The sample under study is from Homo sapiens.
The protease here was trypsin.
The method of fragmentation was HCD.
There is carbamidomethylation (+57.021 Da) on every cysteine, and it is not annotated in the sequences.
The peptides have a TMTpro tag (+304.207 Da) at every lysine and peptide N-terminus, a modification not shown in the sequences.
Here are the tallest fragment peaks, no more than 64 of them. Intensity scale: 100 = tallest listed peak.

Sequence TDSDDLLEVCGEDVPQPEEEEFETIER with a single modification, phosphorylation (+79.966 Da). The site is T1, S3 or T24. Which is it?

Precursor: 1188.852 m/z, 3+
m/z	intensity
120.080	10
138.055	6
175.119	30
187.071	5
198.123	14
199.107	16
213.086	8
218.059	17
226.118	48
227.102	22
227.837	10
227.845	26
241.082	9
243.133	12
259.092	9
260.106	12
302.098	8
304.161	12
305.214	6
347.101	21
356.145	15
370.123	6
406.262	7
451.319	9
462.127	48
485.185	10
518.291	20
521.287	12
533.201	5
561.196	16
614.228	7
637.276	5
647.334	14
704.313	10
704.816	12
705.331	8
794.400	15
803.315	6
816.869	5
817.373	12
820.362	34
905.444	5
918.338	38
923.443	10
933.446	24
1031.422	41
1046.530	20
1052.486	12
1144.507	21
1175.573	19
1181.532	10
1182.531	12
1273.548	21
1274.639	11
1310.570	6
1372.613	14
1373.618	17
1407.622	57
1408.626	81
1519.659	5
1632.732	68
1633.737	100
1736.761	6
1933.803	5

The assignment to S3 agrees with b1 at 406.262 and b2 at 521.287, while the assignment to T1 does not. The observation of b6 at 1031.422, y11 at 1407.622 and y13 at 1632.732 is consistent with S3 and inconsistent with T24. The modification is located at S3, i.e. TDS(ph)DDLLEVCGEDVPQPEEEEFETIER.

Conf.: very high, 99%
Marked peaks:
120.08 → imm. F
175.12 → y1
187.07 → internal GE
198.12 → internal PQ-CO
199.11 → internal PE-CO
218.06 → internal CG
226.12 → internal PQ
227.10 → internal PE
241.08 → internal EE-H2O
243.13 → internal LE
259.09 → internal EE
260.11 → internal VC
302.10 → internal GED
304.16 → y2
305.21 → whole tag
347.10 → internal CGE
356.15 → internal PEE
406.26 → b1
462.13 → internal CGED
485.19 → internal PEEE
518.29 → y4
521.29 → b2
614.23 → internal PEEEE
647.33 → y5
704.31 → y11(2+)
704.82 → y11(2+) isotope
705.33 → b4-H3PO4
794.40 → y6
803.32 → b4
816.87 → y13(2+)
820.36 → b5-H3PO4
918.34 → b5
923.44 → y7
933.45 → b6-H3PO4
1031.42 → b6
1046.53 → b7-H3PO4
1052.49 → y8
1144.51 → b7
1175.57 → b8-H3PO4
1181.53 → y9
1182.53 → y9 isotope
1273.55 → b8
1274.64 → b9-H3PO4
1310.57 → y10
1372.61 → b9
1373.62 → b9 isotope
1407.62 → y11
1408.63 → y11 isotope
1632.73 → y13
1633.74 → y13 isotope